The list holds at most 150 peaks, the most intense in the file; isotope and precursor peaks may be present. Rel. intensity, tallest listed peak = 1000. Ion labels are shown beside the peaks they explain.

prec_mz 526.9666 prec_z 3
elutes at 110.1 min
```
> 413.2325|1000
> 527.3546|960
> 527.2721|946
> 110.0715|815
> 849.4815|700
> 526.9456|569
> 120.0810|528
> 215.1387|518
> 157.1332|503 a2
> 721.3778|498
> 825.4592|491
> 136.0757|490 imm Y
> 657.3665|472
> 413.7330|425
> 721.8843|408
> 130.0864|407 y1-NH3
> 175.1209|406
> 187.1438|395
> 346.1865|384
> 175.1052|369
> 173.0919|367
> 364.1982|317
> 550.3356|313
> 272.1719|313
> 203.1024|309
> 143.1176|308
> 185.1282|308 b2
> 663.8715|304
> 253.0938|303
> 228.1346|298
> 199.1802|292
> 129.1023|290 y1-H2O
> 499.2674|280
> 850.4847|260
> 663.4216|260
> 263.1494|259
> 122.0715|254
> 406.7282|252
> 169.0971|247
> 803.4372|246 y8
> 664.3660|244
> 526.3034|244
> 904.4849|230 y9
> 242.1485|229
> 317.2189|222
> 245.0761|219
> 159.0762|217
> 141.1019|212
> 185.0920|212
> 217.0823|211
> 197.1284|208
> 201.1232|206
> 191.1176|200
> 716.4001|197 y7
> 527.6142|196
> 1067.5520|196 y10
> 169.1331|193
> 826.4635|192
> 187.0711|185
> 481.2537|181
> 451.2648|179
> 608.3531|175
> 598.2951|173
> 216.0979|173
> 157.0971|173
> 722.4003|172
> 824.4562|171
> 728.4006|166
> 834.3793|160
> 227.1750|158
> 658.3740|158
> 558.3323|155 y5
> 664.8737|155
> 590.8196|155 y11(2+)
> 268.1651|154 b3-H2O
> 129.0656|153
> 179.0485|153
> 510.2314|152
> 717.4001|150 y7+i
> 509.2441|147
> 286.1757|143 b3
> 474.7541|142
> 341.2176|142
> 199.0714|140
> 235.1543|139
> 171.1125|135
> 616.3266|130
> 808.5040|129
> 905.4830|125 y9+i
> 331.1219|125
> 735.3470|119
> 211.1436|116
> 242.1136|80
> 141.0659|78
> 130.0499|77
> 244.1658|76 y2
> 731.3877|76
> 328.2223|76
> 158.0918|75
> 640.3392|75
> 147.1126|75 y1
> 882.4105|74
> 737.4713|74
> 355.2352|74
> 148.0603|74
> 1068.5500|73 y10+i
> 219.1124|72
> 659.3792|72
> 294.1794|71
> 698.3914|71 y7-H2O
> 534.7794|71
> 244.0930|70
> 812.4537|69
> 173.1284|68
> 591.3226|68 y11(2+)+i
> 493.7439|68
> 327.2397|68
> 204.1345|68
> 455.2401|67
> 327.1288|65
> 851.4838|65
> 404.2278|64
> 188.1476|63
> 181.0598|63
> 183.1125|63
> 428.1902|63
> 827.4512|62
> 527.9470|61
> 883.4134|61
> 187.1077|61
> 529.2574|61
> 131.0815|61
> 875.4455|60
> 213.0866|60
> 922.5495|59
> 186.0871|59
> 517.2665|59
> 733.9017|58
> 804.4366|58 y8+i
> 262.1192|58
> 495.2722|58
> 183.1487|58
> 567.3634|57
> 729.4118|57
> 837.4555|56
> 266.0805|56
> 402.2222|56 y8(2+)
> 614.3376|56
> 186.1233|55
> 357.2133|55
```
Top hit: LATLIYTSGTTGRPK
Estimated confidence: 99%
Mods: none; Elemental formula: C70H119N19O22; Precursor mass error: +0.2 ppm; Order taken from the database: L1-A2, G9-T10, T11-R13

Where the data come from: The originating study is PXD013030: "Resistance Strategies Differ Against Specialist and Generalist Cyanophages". The sample: organism: Synechococcus; treatment: cyanophage infection. Peptides were produced with trypsin as the protease. Acquisition: HCD on Q Exactive.